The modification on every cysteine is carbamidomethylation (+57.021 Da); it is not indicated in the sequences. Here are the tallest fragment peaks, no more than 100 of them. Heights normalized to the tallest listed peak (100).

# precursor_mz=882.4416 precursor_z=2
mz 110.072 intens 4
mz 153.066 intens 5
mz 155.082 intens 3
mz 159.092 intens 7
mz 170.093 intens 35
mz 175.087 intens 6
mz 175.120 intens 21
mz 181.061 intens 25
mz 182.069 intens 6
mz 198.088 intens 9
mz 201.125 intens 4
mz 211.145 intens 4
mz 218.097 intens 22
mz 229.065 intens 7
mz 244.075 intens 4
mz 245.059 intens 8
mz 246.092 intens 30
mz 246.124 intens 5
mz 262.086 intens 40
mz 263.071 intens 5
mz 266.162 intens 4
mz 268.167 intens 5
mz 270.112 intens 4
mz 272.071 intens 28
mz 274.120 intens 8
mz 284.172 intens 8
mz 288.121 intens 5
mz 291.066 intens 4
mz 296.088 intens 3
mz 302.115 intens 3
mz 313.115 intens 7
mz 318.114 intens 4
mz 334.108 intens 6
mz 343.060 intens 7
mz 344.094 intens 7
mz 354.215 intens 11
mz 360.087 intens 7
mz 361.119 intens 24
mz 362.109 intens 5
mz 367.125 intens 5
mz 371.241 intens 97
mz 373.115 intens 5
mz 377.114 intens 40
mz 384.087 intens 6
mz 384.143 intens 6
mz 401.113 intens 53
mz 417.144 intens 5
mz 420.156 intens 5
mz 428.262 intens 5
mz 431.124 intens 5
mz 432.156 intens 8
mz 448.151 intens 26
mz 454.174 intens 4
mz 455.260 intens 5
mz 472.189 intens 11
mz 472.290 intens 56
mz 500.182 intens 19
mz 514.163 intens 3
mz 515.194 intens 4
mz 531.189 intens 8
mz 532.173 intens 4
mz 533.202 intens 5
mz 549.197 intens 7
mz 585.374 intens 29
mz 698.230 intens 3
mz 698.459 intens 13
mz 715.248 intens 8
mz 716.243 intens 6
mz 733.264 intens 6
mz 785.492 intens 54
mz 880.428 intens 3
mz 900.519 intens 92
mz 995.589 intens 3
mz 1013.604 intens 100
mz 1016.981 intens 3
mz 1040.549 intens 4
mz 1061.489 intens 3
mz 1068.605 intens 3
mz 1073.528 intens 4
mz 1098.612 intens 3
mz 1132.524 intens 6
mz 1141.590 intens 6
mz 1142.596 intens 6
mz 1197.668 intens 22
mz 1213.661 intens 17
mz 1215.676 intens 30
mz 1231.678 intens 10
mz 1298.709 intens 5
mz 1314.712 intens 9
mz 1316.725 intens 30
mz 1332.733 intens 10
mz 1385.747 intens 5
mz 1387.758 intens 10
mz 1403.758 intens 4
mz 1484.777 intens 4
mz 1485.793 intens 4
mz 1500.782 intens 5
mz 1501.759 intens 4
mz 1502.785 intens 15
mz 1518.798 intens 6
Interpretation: NM(ox)DATW(ox)LDSLLTPVR - 90%
Modifications: oxidation on M2 and oxidation on W6; Molecular formula: C76H122N20O26S; Mass error: +7.2 ppm; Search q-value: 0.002; Protein match: Interferon regulatory factor 1 (IRF1, P10914); Residues: 300-314; Taxon: Homo sapiens; Observed mass: 1762.869 Da
What each peak is: immonium W (159.092), y1 (175.120), b2-CH4SO (198.088), int. SL (201.125), b2-H2O (244.075), b2-NH3 (245.059), b2 (262.086), int. M(ox)D (263.071), int. DAT-H2O (270.112), int. DAT (288.121), b3-CH4SO (313.115), int. M(ox)DA (334.108), y3-NH3 (354.215), b3-NH3 (360.087), y3 (371.241), b3 (377.114), a4 (420.156), b4-NH3 (431.124), b4 (448.151), y4-NH3 (455.260), y4 (472.290), b5-H2O (531.189), b5-NH3 (532.173), b5 (549.197), y5 (585.374), y6 (698.459), b6-H2O (733.264), y7 (785.492), y8 (900.519), y9-H2O (995.589), y9 (1013.604), y10-H2O (1197.668), y10 (1215.676), y11-H2O (1298.709), y11 (1316.725), y12 (1387.758), y13-H2O (1484.777), y13-H2O+i (1485.793), y13 (1502.785)

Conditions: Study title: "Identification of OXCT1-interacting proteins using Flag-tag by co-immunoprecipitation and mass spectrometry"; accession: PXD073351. Sample from Homo sapiens. The study asks how the ketone body enzyme OXCT1, which enters the nucleus after glucose deprivation, acts in liver cancer cells and affects immunotherapy response. Flag-tagged OXCT1 or empty vector was expressed in Huh7 cells with or without glucose deprivation, and interacting proteins were identified by Flag immunoprecipitation and mass spectrometry. Experimental condition: strain: Huh7; material: cells; extract: Flag immunoprecipitate, in-gel trypsin digest. Peptides were generated by digestion with trypsin. MS2 spectra: HCD, acquired on Q Exactive HF-X.